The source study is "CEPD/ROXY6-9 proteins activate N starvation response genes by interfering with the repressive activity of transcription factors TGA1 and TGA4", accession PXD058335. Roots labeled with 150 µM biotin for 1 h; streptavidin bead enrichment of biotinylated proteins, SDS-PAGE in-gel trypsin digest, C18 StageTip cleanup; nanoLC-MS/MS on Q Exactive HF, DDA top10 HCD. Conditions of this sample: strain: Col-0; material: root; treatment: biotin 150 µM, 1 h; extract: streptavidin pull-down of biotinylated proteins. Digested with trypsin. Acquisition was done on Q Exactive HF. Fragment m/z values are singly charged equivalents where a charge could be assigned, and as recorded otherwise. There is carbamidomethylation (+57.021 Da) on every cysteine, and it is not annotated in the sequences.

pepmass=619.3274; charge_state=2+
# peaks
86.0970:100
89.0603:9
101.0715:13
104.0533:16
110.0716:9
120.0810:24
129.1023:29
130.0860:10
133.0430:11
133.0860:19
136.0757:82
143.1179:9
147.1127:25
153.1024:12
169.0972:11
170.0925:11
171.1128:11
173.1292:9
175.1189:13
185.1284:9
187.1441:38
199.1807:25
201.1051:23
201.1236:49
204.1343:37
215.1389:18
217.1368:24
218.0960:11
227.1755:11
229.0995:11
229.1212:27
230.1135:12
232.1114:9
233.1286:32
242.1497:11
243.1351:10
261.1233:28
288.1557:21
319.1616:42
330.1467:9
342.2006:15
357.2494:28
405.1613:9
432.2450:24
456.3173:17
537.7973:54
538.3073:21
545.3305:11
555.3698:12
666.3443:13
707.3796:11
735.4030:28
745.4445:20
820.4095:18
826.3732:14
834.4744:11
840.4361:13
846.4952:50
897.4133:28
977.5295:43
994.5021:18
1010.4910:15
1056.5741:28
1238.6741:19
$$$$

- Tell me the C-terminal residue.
  Lysine, i.e. K.

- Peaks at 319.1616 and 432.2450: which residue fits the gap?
  Observed difference: 113.0834. Matching residue: leucine or isoleucine (L/I). Residue mass: 113.0841.

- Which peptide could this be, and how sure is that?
  1. YPMTSLILN[+0.9840]GK (prob. 99%)

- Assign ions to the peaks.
  * 86.0970 = immonium L/I
* 104.0533 = immonium M
* 129.1023 = y1-H2O
* 130.0860 = y1-NH3
* 136.0757 = immonium Y
* 147.1127 = y1
* 173.1292 = int SL-CO
* 199.1807 = int LI-CO
* 201.1051 = int PM-CO
* 201.1236 = int SL
* 204.1343 = y2
* 227.1755 = int LI
* 229.0995 = int PM
* 233.1286 = a2
* 261.1233 = b2
* 319.1616 = y3
* 330.1467 = int PMT
* 342.2006 = int ILN[+0.9840]
* 432.2450 = y4
* 537.7973 = y10++
* 545.3305 = y5
* 745.4445 = y7
* 846.4952 = y8
* 977.5295 = y9
* 1056.5741 = y10-H2O

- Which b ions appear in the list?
  b2.

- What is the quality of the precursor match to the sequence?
  theoretical_mz=619.3285; error=-1.7 ppm.

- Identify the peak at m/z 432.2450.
  The identity of the m/z 432.2450 peak is y4: the last 4 residues (LNGK), charge 1+.

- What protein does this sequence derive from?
  Coatomer subunit epsilon-1 (At1g30630, Q9SA78), residues 202 to 212.